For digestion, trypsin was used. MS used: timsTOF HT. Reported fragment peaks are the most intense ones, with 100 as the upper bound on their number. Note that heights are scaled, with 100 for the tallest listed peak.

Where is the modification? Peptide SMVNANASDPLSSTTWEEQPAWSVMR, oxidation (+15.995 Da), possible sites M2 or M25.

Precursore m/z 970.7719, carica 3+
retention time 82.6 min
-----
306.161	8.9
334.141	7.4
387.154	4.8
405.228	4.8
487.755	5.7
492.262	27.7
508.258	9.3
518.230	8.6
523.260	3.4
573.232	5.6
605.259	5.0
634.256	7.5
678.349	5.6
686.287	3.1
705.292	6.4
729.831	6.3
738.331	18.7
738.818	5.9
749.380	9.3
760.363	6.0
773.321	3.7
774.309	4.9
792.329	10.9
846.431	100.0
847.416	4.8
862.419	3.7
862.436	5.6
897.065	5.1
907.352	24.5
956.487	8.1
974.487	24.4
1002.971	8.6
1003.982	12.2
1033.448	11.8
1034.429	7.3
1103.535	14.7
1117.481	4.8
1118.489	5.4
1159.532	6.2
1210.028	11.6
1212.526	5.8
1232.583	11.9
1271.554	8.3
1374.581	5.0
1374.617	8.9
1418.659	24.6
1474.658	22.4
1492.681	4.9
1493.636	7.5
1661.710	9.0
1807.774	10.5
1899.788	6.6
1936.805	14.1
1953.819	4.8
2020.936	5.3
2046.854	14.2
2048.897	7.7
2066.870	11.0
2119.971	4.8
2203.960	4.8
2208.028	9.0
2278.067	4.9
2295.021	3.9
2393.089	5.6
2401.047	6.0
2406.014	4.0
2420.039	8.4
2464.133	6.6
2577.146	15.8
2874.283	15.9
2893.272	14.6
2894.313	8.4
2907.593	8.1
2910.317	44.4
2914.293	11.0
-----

The site is M2: SM[Oxidation]VNANASDPLSSTTWEEQPAWSVMR. y4 at 492.262, y7 at 846.431 and y11 at 1418.659 will fit M2 but will not fit M25.

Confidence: 0.99
Identified fragments:
ion	m/z
y2	306.161
b3	334.141
int EEQ	387.154
y3	405.228
y8++	487.755
y4	492.262
int TTWE	518.230
int WEEQ	573.232
y5	678.349
b7-H2O	686.287
y6	749.380
y12++	760.363
b8-H2O	773.321
b8-NH3	774.309
y7	846.431
y8-H2O	956.487
y8	974.487
y17++	1002.971
y9	1103.535
y10	1232.583
b14-NH3	1374.581
y11	1418.659
b15-H2O	1474.658
b15	1492.681
b16-NH3	1661.710
b17	1807.774
b18	1936.805
b19-H2O	2046.854
y18	2119.971
y20	2278.067
b22-H2O	2401.047
y23	2577.146
precursor	2910.317